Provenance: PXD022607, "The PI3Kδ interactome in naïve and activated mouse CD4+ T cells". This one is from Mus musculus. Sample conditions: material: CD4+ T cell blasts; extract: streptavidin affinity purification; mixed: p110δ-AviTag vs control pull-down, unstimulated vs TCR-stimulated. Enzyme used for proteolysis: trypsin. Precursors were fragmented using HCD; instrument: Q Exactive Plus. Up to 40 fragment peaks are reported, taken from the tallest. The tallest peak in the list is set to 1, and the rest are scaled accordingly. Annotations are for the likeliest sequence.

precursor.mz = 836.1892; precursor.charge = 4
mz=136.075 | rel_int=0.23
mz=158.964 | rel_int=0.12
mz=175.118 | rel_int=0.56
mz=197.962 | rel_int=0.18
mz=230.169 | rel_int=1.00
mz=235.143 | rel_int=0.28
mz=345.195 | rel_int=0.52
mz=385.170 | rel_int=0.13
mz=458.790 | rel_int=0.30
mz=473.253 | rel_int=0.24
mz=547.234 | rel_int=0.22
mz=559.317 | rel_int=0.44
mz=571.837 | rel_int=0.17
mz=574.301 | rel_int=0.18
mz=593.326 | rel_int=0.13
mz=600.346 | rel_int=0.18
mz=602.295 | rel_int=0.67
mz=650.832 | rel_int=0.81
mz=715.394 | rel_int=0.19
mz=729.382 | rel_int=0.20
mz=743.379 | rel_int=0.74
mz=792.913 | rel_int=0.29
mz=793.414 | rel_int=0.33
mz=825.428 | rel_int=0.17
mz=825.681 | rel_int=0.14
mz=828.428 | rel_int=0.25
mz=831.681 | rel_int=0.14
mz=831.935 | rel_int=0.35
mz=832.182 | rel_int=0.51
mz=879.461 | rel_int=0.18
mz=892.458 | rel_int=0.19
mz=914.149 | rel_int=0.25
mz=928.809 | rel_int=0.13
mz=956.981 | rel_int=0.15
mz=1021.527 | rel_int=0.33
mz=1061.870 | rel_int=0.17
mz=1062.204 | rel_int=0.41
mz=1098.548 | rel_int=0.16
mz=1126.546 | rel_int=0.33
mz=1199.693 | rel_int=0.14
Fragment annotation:
175.118: y1
559.317: y5
458.790: y6(2+)
571.837: y8(2+)
1199.693: y9
600.346: y9(2+)
715.394: y11(2+)
879.461: y14(2+)
1021.527: y17(2+)
914.149: y21(3+)
345.195: b1
473.253: b2
602.295: b3
593.326: b6(2+)
743.379: b9(2+)
792.913: b10(2+)
828.428: b11(2+)
892.458: b12(2+)
956.981: b13(2+)
574.301: a3
831.681: prec-H2O(4+)
831.935: prec-NH3(4+)
385.170: int ETGP
230.169: cleaved tag
793.414: b10(2+) M+1
832.182: prec-NH3(4+) M+1
Proposed sequence: (tmt)-DQEPEK(tmt)DGQVAQEETGPEK(tmt)PSVTR
Estimated confidence: high
PTMs: a TMT 6/10/11-plex tag on the N-terminus, a TMT 6/10/11-plex tag on K6 and a TMT 6/10/11-plex tag on K19; Calculated monoisotopic mass: 3340.7355 Da; Share of listed intensity explained: 71%; Backbone bonds with an ion: 15 of 23; Protein: Cell death regulator Aven (Aven, Q9D9K3); Organism: Mus musculus; Measured neutral mass: 3340.728 Da